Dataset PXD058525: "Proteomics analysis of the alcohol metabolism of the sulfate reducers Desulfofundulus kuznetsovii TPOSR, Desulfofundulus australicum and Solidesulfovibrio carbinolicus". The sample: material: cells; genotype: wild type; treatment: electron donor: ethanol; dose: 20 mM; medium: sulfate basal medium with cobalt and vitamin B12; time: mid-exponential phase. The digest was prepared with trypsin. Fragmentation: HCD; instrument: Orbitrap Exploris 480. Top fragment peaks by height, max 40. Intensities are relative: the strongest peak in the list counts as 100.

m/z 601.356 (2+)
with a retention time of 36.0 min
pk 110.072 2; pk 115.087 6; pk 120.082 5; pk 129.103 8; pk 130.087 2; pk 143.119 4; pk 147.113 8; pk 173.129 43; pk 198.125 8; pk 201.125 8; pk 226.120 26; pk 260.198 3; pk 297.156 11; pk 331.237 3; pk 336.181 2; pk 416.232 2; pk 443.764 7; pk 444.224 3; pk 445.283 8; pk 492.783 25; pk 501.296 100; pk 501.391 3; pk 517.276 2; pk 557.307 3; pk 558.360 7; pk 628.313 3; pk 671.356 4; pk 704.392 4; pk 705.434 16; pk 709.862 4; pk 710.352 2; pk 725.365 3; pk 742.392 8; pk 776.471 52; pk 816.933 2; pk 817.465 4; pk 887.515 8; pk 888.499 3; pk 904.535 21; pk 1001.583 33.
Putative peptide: SLPQAFINALK
Estimated confidence: 99%
PTMs: none
Calculated monoisotopic mass: 1200.6867 Da
Share of listed intensity explained: 85%
Bonds covered: 9 of 10
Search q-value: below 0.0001
Measured neutral mass: 1200.697 Da
Order taken from the database: S1-L2
Fragment assignments: 501.296: y9 2+; 776.471: y7; 173.129: a2; 1001.583: y9; 226.120: internal PQ; 492.783: y9-NH3 2+; 904.535: y8; 705.434: y6; 297.156: internal PQA; 147.113: y1; 129.103: y1-H2O; 445.283: y4; 198.125: internal PQ-CO; 201.125: b2; 558.360: y5; 120.082: imm(F); 671.356: internal PQAFIN; 444.224: internal PQAF; 557.307: internal PQAFI; 331.237: y3; 260.198: y2; 130.087: y1-NH3